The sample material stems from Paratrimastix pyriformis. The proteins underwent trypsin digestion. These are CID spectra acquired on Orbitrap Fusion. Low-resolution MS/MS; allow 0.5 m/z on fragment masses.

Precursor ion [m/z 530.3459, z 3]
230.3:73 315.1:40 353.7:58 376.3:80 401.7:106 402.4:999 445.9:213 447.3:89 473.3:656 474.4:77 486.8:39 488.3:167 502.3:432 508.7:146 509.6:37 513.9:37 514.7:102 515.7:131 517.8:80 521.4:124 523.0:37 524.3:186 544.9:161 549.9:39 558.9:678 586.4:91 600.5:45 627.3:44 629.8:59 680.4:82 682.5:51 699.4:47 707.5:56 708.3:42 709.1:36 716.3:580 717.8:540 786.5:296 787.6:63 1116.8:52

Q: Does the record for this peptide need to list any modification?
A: Yes, modified as follows: a TMT 6/10/11-plex tag on the N-terminus, a TMT 6/10/11-plex tag on K2 and a TMT 6/10/11-plex tag on K8.

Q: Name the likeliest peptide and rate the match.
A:
* (tmt)-TK(tmt)DSLLPK(tmt) | confident

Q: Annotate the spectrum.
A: 402.4 is b3++ | 558.9 is b6++ | 473.3 is y2 | 502.3 is b5++ | 786.5 is y5 | 445.9 is b4++ | 524.3 is p-H2O+++ | 586.4 is y3 | 376.3 is y1 | 474.4 is y2 iso1 | 787.6 is y5 iso1 | 629.8 is y7++ | 1116.8 is b6 | 682.5 is y4-NH3 | 699.4 is y4 | 549.9 is b6-H2O++

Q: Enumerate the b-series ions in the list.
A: b3, b4, b5 and b6.

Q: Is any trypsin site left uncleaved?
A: 1 skipped, after K2.

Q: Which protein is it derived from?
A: H/ACA ribonucleoprotein complex subunit (PAPYR_1175, A0ABQ8USB6), residues 124 to 131.